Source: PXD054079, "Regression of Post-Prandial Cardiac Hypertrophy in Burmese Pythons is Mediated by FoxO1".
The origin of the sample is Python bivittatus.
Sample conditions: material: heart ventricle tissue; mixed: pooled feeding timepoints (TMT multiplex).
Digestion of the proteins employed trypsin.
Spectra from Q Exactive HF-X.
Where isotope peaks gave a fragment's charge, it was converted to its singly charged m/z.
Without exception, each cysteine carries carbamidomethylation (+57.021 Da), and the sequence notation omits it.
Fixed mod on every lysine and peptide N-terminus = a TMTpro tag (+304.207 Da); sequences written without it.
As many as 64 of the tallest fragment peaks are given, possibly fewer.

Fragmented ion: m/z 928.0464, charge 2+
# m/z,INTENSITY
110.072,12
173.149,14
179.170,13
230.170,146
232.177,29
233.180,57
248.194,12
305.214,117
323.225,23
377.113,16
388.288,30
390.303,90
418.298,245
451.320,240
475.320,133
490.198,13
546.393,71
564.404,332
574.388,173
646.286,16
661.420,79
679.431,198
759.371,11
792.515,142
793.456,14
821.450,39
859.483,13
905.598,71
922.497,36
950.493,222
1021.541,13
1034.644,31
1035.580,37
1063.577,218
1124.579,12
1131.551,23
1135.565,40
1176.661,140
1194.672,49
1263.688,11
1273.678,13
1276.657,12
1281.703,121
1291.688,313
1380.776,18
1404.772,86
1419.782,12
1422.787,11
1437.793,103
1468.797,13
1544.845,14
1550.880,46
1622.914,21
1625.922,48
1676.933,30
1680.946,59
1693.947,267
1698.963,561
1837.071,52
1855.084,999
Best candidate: LGVSCEIIDLK - secure
Mods: only the fixed ones
Molecular formula: C70[13C]14H145N15[15N]4O24S
Intensity explained: 73%
Organism: Python bivittatus
Neutral mass: 1854.078 Da
Annotation:
precursor	1855.084
y(2)	564.404
b(9)	1291.688
b(1)	418.298
y(1)	451.320
b(6)	950.493
b(7)	1063.577
y(3)	679.431
b(3)	574.388
y(4)	792.515
b(8)	1176.661
b(2)	475.320
y(8)	1281.703
intact tag	305.214
y(10)	1437.793
a(1)	390.303
b(10)	1404.772
b(4)	661.420
a(3)	546.393
y(5)	905.598
y(7)	1194.672
b(5)	821.450
a(7)	1035.580
a(6)	922.497
y(6)	1034.644
y(9)	1380.776
SCE internal	377.113
a(5)	793.456
SCEI internal	490.198
b(9)-H2O	1273.678
y(10)-H2O	1419.782
y(8)-H2O	1263.688